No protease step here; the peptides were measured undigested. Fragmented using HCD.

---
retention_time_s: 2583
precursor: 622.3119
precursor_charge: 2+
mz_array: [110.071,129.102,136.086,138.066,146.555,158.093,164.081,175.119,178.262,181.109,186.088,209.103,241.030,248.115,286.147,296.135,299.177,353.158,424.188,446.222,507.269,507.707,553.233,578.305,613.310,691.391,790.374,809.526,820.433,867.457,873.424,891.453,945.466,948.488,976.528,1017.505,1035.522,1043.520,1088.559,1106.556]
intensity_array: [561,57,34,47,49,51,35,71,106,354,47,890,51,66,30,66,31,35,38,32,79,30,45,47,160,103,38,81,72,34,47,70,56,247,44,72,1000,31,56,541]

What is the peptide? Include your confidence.
HASGAELAGFQR - 99%

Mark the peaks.
  110.071 imm. H
  158.093 y1-NH3
  175.119 y1
  181.109 a2
  209.103 b2
  286.147 y2-NH3
  296.135 b3
  353.158 b4
  424.188 b5
  507.269 y4
  553.233 b6
  578.305 y5
  613.310 p-H2O^2+
  691.391 y6
  820.433 y7
  891.453 y8
  948.488 y9
  1017.505 y10-H2O
  1035.522 y10
  1088.559 y11-H2O
  1106.556 y11